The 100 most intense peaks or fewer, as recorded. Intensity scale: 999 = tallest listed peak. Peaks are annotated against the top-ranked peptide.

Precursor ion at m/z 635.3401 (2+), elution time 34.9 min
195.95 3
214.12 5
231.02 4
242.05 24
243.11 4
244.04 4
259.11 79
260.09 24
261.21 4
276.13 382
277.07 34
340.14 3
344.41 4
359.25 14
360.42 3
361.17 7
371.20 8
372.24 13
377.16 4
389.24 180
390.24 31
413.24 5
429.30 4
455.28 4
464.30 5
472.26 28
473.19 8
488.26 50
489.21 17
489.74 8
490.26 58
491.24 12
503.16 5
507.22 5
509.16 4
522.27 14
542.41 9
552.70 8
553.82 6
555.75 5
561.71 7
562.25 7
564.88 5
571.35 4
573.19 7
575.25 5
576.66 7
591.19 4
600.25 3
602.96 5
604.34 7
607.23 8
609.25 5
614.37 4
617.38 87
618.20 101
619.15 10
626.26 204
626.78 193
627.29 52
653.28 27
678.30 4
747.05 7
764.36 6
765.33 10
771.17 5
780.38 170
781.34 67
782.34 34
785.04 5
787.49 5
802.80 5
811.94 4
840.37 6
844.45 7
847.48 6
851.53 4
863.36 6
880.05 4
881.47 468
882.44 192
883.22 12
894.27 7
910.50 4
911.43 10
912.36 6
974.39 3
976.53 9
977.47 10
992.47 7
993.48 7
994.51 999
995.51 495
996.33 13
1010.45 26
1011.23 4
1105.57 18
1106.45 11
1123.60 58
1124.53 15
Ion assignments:
242.05	y(2)-H2O
259.11	b(2)-NH3
276.13	b(2)
389.24	b(3)
390.24	b(3) iso1
472.26	b(4)-H2O
488.26	y(4)
489.21	y(4) iso1
490.26	b(4)
491.24	b(4) iso1
617.38	y(5)
626.26	prec-H2O++
653.28	b(5)
780.38	y(6)
781.34	y(6) iso1
782.34	b(6)
881.47	y(7)
882.44	y(7) iso1
994.51	y(8)
995.51	y(8) iso1
1010.45	b(8)
1123.60	b(9)
1124.53	b(9) iso1
Hits: {"FQLTYEEVLK": 0.99}
Elemental formula: C60H92N12O18
Theoretical neutral mass: 1268.6653 Da
Share of listed intensity explained: 81%
Source protein: Inter-alpha-trypsin inhibitor heavy chain H1 (ITIH1, P19827)
Residues: 160-169
Taxon: Homo sapiens

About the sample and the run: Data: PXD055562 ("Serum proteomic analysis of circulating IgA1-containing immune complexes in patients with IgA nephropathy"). The biological material was derived from Homo sapiens. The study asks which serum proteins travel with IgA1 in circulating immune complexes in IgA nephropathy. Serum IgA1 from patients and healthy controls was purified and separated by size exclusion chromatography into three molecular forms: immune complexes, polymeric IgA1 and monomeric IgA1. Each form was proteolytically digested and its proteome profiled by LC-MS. Conditions of this sample: material: blood serum; extract: monomeric IgA1 fraction. Digested with trypsin. Acquisition was done on LTQ Orbitrap Velos. Low-resolution MS/MS; allow 0.5 m/z on fragment masses.